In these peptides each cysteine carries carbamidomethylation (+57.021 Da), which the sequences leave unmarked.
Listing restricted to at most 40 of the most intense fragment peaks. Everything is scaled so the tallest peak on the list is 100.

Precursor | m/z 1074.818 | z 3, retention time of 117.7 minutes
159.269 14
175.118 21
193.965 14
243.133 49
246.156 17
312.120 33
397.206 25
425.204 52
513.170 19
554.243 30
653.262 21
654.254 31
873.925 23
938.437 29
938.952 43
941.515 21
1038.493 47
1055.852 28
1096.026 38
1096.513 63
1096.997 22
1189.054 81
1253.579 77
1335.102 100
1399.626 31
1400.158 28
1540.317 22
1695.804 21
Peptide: (-17.03)-QAELEYEWDTVELQQEEQARPEYEAR, 0.90
PTMs: cyclisation to pyroglutamate on the N-terminus
Formula: C140H204N36O52
Monoisotopic mass: 3221.4425 Da
Explained intensity: 65%
Backbone bonds with an ion: 11 of 25
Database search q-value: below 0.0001
Organism: Homo sapiens
Precursor neutral mass: 3221.432 Da
Order not fixed by the main ion series: Q1-E3, T10-V11, L13-E24
Explained peaks:
159.269 14 ?
175.118 21 y1
193.965 14 ?
243.133 49 int. EL
246.156 17 y2
312.120 33 b3
397.206 25 a4
425.204 52 b4
513.170 19 ?
554.243 30 b5
653.262 21 ?
654.254 31 ?
873.925 23 y14(2+)
938.437 29 y15(2+)
938.952 43 ?
941.515 21 ?
1038.493 47 y17(2+)
1055.852 28 ?
1096.026 38 y18(2+)
1096.513 63 ?
1096.997 22 ?
1189.054 81 y19(2+)
1253.579 77 y20(2+)
1335.102 100 y21(2+)
1399.626 31 y22(2+)
1400.158 28 ?
1540.317 22 ?
1695.804 21 ?

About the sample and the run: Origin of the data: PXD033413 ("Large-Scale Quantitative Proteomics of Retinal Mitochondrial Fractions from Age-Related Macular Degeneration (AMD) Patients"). The origin of the sample is Homo sapiens. The sample: material: retinal pigment epithelium, organelle-enriched fraction; clinical group: no AMD (Minnesota Grading System stage 1). Protease used: trypsin. For these measurements the instrument was Orbitrap Fusion Lumos.